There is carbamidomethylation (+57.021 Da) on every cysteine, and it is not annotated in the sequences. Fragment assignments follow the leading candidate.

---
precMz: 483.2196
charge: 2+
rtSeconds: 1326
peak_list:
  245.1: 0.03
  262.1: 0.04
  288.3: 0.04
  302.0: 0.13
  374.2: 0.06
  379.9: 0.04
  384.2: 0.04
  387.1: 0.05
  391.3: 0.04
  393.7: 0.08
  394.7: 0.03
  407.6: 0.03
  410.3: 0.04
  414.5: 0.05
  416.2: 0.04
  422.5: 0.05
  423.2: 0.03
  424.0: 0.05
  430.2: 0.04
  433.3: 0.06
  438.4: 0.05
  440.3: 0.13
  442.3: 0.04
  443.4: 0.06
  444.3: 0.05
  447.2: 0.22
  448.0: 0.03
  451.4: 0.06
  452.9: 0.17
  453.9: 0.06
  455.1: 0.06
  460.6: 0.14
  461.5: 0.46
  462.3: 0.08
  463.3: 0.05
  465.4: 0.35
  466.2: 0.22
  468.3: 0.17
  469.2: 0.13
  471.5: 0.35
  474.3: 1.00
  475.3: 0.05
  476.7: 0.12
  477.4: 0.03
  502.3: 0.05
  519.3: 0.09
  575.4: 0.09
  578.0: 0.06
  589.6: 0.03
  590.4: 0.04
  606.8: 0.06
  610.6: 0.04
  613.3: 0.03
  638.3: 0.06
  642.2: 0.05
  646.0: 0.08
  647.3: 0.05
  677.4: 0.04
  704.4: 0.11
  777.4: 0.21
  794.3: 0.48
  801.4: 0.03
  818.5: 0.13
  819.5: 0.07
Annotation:
245.1: y2-NH3
262.1: y2
391.3: y3
430.2: b3-NH3
447.2: b3
448.0: b3 iso1
474.3: prec-H2O++
502.3: y4-NH3
519.3: y4
575.4: b4
647.3: y5
704.4: b5
777.4: y6-NH3
794.3: y6
801.4: b6-NH3
818.5: b6
819.5: b6 iso1
ID: (carb)-KFQQENE [likely, 80%] / K(carb)FQQENE [unlikely, 10%]
The doubt is over which residue is modified.
From protein: Phosphoserine aminotransferase (serC, P80862)

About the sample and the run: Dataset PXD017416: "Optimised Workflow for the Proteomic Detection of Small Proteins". Derived from Bacillus subtilis subsp. subtilis str. 168. Sample details: strain: 168 trp+; material: cells; extract: Lys-C digest; method: LTQ Orbitrap Elite, CID. Acquired with CID fragmentation. The fragment scans are low resolution (about ±0.5 m/z).